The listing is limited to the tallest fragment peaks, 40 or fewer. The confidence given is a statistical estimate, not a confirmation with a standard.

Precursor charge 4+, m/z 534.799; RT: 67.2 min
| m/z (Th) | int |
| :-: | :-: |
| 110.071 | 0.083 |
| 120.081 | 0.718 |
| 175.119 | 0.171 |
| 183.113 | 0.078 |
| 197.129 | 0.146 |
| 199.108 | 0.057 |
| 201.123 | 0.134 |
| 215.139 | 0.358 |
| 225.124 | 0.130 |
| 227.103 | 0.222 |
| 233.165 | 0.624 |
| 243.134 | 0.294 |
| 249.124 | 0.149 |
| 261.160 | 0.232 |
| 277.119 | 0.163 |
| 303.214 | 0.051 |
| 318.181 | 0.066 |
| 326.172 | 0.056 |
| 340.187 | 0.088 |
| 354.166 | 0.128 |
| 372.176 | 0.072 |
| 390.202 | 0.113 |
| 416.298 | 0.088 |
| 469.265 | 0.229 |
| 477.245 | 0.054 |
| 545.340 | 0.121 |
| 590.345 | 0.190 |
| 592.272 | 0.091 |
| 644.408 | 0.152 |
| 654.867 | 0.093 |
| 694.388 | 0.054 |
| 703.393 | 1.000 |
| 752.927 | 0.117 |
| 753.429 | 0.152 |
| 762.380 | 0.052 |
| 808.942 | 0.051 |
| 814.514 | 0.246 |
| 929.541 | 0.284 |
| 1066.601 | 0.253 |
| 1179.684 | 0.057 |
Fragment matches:
110.071 → imm H
120.081 → imm F
197.129 → internal-VP
199.108 → internal-PE-CO
215.139 → internal-EL-CO
225.124 → internal-EL-H2O
227.103 → internal-PE
233.165 → a2
243.134 → internal-EL
249.124 → internal-FE-CO
261.160 → b2
277.119 → internal-FE
326.172 → internal-EVP
340.187 → internal-PEI
390.202 → b3
469.265 → y13 3+
545.340 → y5
590.345 → y11 2+
644.408 → y6
654.867 → y12 2+
694.388 → y13-H2O 2+
703.393 → y13 2+
752.927 → y14 2+
753.429 → y14 2+ iso1
808.942 → y15-NH3 2+
814.514 → y8
929.541 → y9
1066.601 → y10
1179.684 → y11
First choice: LFELEVPEIHDGLVEIKGV (fairly high)
Modifications: none; Calculated mass: 2135.1514 Da; Intensity explained: 87%; Cleavages seen: 11 of 18; Neutral mass: 2135.167 Da; Specificity: one end was not made by the enzyme

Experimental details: Proteins were cut into peptides with trypsin. Tandem mass spectra were obtained on Orbitrap Exploris 480 by means of HCD fragmentation.